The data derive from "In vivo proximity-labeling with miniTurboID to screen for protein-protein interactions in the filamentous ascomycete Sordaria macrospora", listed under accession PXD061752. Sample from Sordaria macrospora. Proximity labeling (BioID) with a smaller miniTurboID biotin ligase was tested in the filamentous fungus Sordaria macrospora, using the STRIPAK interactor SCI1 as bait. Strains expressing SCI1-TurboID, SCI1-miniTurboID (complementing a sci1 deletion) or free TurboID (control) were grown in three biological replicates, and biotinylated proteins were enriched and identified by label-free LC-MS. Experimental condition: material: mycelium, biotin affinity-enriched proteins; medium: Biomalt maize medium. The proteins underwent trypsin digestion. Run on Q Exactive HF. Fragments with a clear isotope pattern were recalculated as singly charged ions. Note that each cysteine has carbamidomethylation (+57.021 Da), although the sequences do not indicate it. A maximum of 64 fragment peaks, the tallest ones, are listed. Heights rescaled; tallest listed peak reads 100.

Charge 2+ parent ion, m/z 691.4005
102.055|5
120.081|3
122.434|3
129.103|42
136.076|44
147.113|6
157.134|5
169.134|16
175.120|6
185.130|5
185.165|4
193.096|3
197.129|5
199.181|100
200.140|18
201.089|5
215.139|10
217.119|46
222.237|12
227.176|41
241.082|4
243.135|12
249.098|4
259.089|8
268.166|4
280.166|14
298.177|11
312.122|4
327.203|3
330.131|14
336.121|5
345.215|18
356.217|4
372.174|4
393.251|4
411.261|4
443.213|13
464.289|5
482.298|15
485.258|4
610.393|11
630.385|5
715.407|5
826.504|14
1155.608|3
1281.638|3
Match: IIEEAPVTIAKPT
Confidence in the match: 0.99
Mass error: +0.0 ppm
Cleavages seen: 7 of 12
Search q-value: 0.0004
From protein: Biotin carboxylase (SMACR_09567, A0A8S8ZG96)
Position in protein: 320-332
Taxon: Sordaria macrospora
Peptide ends: one end was not made by the enzyme
Order not shown by the fragments: P6-V7, T8-A10, P12-T13
Assignments:
102.055|5 <y1-18>
120.081|3 <unknown>
122.434|3 <unknown>
129.103|42 <unknown>
136.076|44 <unknown>
147.113|6 <unknown>
157.134|5 <int(IA-28)>
169.134|16 <int(PV-28)>
175.120|6 <unknown>
185.130|5 <int(IA)>
185.165|4 <unknown>
193.096|3 <unknown>
197.129|5 <int(PV)>
199.181|100 <a2>
200.140|18 <int(AK)>
201.089|5 <int(EA)>
215.139|10 <int(TI)>
217.119|46 <y2>
222.237|12 <unknown>
227.176|41 <b2>
241.082|4 <unknown>
243.135|12 <int(IE)>
249.098|4 <unknown>
259.089|8 <unknown>
268.166|4 <int(APV)>
280.166|14 <int(PVT-18)>
298.177|11 <int(PVT)>
312.122|4 <unknown>
327.203|3 <y3-18>
330.131|14 <int(EEA)>
336.121|5 <unknown>
345.215|18 <y3>
356.217|4 <b3>
372.174|4 <int(IEE)>
393.251|4 <unknown>
411.261|4 <int(PVTI)>
443.213|13 <int(IEEA)>
464.289|5 <unknown>
482.298|15 <int(PVTIA)>
485.258|4 <b4>
610.393|11 <int(PVTIAK)>
630.385|5 <y6>
715.407|5 <unknown>
826.504|14 <y8>
1155.608|3 <y11>
1281.638|3 <unknown>